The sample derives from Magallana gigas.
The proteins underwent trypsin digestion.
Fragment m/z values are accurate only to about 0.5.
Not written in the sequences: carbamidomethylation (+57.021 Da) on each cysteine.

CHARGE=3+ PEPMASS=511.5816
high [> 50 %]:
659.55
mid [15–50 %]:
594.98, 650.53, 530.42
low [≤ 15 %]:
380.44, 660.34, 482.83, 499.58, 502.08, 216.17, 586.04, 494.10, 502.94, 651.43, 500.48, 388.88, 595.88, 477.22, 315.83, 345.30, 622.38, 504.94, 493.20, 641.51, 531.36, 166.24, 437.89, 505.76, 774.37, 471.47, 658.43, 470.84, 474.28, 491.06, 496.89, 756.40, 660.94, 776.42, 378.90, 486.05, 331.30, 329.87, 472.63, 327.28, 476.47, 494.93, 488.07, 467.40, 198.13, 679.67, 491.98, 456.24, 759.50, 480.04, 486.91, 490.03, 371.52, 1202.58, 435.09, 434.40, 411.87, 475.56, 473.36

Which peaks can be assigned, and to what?
166.24  y2++ +RR
380.44  y6++
530.42  y10++
594.98  y11++ +E
659.55  y12++ +E
482.83  y13+++ +K
216.17  b2 +SK
345.30  b3 +E
586.04  y11-H2O++
650.53  y12-H2O++

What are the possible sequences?
SKEEGGADEVAERR (confident)

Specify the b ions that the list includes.
b2 and b3.

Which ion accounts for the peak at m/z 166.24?
m/z 166.24, ion y2++, the last 2 residues (RR), charge 2+.